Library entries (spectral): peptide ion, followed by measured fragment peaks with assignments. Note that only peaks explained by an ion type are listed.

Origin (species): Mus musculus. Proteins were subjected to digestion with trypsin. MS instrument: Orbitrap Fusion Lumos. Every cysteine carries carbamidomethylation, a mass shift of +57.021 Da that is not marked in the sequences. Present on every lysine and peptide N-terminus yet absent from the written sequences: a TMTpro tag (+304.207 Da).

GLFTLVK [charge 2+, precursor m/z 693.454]
120.081 : 0.36 "immonium F"
305.214 : 0.37 "tag ion"
362.236 : 0.17 "b1"
447.325 : 0.09 "a2"
451.320 : 1.00 "y1"
475.320 : 0.20 "b2"
550.388 : 0.20 "y2"
594.393 : 0.07 "a3"
622.388 : 0.21 "b3"
663.472 : 0.17 "y3"
723.436 : 0.29 "b4"
764.519 : 0.11 "y4"
836.520 : 0.25 "b5"
935.588 : 0.20 "b6"
Estimated probability: 99%

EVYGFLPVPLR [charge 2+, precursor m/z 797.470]
120.080 : 0.34 "immonium F"
136.075 : 0.46 "immonium Y"
158.092 : 0.16 "y1-NH3"
175.119 : 0.80 "y1"
271.176 : 0.12 "y2-NH3"
305.214 : 0.30 "tag ion"
368.160 : 0.14 "internal YGF"
368.229 : 1.00 "y3-NH3"
385.255 : 0.43 "y3"
406.261 : 0.24 "a1"
434.256 : 0.86 "b1"
533.325 : 0.54 "b2"
564.350 : 0.16 "y5-NH3"
581.377 : 0.51 "y5"
694.461 : 0.10 "y6"
696.387 : 0.21 "b3"
753.410 : 0.53 "b4"
872.479 : 0.28 "a5"
898.548 : 0.16 "y8"
900.477 : 0.37 "b5"
901.480 : 0.40 "b5 isotope"
1013.561 : 0.69 "b6"
1061.612 : 0.58 "y9"
1160.681 : 0.97 "y10"
Estimated probability: 99%

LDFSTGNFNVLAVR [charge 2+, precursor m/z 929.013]
120.080 : 0.33 "immonium F"
175.119 : 0.49 "y1"
257.160 : 0.07 "y2-NH3"
274.186 : 0.06 "y2"
305.214 : 0.42 "tag ion"
328.197 : 0.06 "y3-NH3"
345.224 : 0.09 "y3"
390.303 : 0.20 "a1"
418.298 : 0.24 "b1"
458.307 : 0.08 "y4"
533.324 : 0.22 "b2"
654.392 : 0.07 "y6-NH3"
671.418 : 0.08 "y6"
680.393 : 0.11 "b3"
767.426 : 0.06 "b4"
989.549 : 0.17 "y9"
1177.629 : 0.18 "y11"
1324.699 : 1.00 "y12"
1439.724 : 0.28 "y13"
Estimated probability: 99%